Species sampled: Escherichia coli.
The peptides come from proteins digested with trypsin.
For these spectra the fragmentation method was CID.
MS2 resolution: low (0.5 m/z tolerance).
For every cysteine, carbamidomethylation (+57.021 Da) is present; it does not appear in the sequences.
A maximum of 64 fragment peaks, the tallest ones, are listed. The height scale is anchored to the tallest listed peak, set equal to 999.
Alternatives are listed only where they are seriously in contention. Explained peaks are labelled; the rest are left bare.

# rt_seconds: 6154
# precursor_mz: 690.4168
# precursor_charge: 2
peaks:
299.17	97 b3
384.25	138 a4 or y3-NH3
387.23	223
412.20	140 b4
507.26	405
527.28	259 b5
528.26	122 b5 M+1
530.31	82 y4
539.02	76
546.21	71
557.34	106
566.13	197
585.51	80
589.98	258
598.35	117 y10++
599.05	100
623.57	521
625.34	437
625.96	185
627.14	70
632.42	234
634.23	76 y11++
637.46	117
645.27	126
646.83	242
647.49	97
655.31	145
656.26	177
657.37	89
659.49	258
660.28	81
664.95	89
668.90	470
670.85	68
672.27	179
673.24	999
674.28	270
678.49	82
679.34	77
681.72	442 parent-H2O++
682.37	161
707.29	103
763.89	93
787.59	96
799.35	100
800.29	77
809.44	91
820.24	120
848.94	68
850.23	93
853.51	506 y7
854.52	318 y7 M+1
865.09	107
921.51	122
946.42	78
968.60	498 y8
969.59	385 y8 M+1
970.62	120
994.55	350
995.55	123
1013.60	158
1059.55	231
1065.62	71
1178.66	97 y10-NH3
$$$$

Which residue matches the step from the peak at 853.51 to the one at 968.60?
The gap equals 115.09 and corresponds to aspartate (D), which has a residue mass of 115.03.

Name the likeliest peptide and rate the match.
LANIDPIIELIR
Assignment confidence: secure, 98%

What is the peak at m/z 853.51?
m/z 853.51 corresponds to y7, i.e. the last 7 residues (PIIELIR), charge 1+.

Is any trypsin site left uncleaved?
None were missed.

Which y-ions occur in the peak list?
y4, y7, y8, y10 and y11.